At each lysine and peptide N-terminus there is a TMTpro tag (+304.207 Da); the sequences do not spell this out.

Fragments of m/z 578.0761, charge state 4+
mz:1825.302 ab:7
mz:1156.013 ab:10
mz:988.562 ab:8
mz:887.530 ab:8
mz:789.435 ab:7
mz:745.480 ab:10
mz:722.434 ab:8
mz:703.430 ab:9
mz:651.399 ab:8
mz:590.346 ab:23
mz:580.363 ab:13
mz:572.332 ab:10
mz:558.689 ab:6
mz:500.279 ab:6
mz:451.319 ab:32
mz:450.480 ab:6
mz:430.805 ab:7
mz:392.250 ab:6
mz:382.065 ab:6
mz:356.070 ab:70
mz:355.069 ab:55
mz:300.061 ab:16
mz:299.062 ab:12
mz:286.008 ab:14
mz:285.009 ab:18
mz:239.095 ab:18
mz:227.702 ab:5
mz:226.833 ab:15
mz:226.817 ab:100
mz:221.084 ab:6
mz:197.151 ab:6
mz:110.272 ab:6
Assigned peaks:
451.32 → y(1) +K
580.36 → y(2) +E
651.40 → y(3) +A
722.43 → y(4) +A
392.25 → b(1) +S
590.35 → b(3) +PT
703.43 → b(4) +I
988.56 → b(7) +VDA
572.33 → b(3)-H2O
First choice: SPTIVDATANLAEAAEK
Chance of being right: 99%
Lower-ranked matches: none in contention
Matched intensity: 22% | Backbone bonds with an ion: 8 of 16 | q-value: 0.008

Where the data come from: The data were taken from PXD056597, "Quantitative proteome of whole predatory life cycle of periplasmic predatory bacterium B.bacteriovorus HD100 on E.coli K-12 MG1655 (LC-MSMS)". Taxonomy: Bdellovibrio bacteriovorus HD100. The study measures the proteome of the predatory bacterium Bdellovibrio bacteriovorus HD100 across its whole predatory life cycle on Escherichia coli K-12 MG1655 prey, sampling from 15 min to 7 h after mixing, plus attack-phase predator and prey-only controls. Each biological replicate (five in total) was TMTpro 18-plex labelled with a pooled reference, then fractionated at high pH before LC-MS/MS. Sample conditions: strain: HD100 and K-12 MG1655; material: cell pellet; genotype: wild type; medium: Ca/HEPES buffer. Protease for the digest: trypsin. Data acquired on Orbitrap Fusion Lumos.